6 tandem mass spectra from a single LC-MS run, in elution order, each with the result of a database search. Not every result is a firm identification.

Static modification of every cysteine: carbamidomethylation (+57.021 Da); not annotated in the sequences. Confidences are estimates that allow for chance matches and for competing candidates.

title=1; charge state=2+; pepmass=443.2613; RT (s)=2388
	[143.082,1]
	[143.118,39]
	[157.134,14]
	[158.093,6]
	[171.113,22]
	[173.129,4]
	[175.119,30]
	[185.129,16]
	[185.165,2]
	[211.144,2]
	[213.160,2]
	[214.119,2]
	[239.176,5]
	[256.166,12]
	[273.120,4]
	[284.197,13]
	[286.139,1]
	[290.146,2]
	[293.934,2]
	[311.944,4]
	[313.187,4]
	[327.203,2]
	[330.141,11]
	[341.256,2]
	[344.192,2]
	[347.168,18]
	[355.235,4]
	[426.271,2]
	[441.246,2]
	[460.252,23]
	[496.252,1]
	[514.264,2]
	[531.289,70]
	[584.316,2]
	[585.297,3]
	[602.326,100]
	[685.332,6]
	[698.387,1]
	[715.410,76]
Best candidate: IAVALENR - 0.50; or AVLENALR - 0.05
Fragment ions under the best match: int. AV-CO 143.118, a2+ 157.134, y1-NH3+ 158.093, int. AV 171.113, y1+ 175.119, b2+ 185.129, b3+ 284.197, b4+ 355.235, y4-NH3+ 514.264, y4+ 531.289, y5-H2O+ 584.316, y5-NH3+ 585.297, y5+ 602.326

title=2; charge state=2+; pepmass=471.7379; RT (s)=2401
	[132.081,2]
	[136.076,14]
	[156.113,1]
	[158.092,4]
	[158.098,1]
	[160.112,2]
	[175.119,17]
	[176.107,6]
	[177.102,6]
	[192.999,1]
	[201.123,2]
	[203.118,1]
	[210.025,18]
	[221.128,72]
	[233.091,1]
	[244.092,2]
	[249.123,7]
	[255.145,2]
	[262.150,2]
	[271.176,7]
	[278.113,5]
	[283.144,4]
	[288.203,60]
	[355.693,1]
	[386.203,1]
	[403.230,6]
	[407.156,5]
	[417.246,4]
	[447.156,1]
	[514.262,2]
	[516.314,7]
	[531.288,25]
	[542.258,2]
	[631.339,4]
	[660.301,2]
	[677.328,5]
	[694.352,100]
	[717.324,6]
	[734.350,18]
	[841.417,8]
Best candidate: not identified

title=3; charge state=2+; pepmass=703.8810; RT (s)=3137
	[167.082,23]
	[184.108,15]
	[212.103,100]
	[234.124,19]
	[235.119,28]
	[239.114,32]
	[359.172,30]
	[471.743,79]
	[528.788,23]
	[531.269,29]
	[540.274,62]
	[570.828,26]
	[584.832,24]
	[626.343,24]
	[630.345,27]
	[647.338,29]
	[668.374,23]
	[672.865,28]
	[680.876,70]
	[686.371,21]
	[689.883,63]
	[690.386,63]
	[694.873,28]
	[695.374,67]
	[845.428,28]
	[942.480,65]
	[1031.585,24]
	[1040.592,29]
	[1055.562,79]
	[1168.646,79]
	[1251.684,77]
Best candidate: unknown

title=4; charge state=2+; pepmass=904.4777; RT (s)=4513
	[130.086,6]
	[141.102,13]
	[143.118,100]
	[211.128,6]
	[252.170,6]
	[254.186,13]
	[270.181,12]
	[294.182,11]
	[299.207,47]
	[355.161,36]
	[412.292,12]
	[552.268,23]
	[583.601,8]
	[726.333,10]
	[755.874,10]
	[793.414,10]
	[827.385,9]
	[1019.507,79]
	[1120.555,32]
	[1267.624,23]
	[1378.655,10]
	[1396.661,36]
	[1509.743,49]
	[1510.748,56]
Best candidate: not identified

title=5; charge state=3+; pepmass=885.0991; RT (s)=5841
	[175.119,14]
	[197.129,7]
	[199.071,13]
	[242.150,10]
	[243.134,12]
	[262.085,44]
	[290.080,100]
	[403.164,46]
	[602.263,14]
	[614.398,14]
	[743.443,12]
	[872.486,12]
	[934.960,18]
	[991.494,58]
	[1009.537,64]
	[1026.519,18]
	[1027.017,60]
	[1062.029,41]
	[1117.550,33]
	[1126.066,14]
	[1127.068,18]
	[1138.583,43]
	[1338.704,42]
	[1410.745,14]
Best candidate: unidentified

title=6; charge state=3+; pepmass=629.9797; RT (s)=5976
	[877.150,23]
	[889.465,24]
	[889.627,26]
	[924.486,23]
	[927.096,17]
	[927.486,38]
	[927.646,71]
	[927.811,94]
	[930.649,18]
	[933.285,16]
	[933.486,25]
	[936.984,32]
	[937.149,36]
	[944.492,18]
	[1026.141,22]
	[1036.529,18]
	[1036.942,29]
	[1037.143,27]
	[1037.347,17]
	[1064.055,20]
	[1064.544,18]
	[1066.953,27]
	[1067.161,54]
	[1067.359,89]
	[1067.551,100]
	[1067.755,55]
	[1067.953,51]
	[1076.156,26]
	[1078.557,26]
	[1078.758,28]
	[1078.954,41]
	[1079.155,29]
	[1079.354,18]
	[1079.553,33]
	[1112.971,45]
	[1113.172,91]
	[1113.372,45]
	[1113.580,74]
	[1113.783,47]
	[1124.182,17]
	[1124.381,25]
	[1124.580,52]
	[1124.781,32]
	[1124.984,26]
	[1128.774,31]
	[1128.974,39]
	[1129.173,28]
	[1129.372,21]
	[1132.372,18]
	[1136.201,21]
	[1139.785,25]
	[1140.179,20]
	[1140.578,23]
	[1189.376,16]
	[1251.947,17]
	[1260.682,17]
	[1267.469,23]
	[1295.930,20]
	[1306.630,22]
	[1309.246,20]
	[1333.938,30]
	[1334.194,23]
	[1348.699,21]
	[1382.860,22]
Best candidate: no peptide assigned

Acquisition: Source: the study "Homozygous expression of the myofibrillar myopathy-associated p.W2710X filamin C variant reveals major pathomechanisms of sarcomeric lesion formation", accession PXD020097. Species sampled: Mus musculus. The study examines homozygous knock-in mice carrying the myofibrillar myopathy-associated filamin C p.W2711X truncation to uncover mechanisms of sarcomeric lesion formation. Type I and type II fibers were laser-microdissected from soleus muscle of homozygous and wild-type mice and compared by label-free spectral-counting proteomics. Experimental condition: material: soleus muscle fiber sarcoplasm, laser-microdissected; extract: tryptic digest. The digesting enzyme was trypsin. Data were collected on Q Exactive.